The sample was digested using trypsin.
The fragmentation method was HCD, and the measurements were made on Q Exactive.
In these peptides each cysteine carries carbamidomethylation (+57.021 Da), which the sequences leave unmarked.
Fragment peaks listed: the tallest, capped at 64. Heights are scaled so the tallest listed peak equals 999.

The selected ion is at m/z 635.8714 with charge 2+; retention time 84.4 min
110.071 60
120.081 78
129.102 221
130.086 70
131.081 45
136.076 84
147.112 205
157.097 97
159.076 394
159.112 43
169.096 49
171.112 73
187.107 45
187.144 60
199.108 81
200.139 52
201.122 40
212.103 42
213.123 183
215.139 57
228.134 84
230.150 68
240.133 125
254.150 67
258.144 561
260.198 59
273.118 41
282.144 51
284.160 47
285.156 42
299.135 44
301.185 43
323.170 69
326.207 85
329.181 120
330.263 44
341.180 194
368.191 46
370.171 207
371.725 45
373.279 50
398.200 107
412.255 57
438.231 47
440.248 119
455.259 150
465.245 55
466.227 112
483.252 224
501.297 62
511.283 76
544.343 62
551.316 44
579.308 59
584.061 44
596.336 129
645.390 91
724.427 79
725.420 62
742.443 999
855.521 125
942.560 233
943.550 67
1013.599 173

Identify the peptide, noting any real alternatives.
TGVASLPTGNLIK
Est. probability: 99%
Could also be: -

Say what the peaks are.
129.102	y1-H2O+
130.086	y1-NH3+
131.081	a2+
147.112	y1+
157.097	GV internal
159.076	b2+
171.112	VA internal
199.108	PT internal
200.139	NL-CO internal
201.122	SL internal
228.134	NL internal
230.150	a3+
240.133	b3-H2O+
258.144	b3+
260.198	y2+
273.118	TGN internal
285.156	GNL internal
301.185	a4+
329.181	b4+
370.171	PTGN internal
371.725	y7++
373.279	y3+
398.200	b5-H2O+
483.252	PTGNL internal
511.283	b6-H2O+
544.343	y5+
596.336	PTGNLI internal
645.390	y6+
724.427	y7-H2O+
725.420	y7-NH3+
742.443	y7+
855.521	y8+
942.560	y9+
1013.599	y10+

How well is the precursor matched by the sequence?
That is an error of -0.8 ppm, since the calculated m/z is 635.8719.

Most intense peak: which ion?
m/z 742.443, ion y7+, the last 7 residues (PTGNLIK), charge 1+.

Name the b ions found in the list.
b2, b3 and b4.

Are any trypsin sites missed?
The peptide contains none.